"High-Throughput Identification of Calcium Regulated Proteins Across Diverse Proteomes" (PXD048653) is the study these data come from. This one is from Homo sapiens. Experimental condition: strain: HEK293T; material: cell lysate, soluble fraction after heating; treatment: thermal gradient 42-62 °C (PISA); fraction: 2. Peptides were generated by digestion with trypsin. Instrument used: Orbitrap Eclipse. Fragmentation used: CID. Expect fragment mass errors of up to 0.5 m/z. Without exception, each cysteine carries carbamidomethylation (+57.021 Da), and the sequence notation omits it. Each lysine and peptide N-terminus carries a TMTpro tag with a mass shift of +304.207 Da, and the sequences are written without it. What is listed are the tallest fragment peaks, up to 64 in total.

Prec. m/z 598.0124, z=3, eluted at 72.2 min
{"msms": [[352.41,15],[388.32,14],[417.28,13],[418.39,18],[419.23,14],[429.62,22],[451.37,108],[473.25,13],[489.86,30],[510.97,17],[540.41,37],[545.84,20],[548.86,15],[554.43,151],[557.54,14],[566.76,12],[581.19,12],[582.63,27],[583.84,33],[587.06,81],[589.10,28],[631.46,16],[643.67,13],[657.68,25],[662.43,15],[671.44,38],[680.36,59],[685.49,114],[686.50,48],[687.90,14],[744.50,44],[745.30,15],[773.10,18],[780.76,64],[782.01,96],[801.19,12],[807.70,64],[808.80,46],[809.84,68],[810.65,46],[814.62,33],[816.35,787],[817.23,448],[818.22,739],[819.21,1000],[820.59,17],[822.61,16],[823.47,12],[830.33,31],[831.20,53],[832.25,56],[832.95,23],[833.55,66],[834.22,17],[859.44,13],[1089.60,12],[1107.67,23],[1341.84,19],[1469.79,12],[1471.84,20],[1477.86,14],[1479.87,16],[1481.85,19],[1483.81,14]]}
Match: LREFQESFK
Probability correct: 0.90
Error: -1.3 ppm; Backbone bonds with an ion: 3 of 8; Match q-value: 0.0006; Protein match: Microtubule-actin cross-linking factor 1, isoforms 1/2/3/4/5 (MACF1, Q9UPN3); Location: 5017-5025; Protein's organism: Homo sapiens; Observed mass: 1791.015 Da; Order taken from the database: L1-Q5, S7-F8
Fragment ions: y1+ (451.37) | b5++ (489.86) | b6++ (554.43) | b7-H2O++ (589.10) | b8++ (671.44) | y3+ (685.49) | y4+ (814.62) | b4-NH3+ (833.55) | b6+ (1107.67)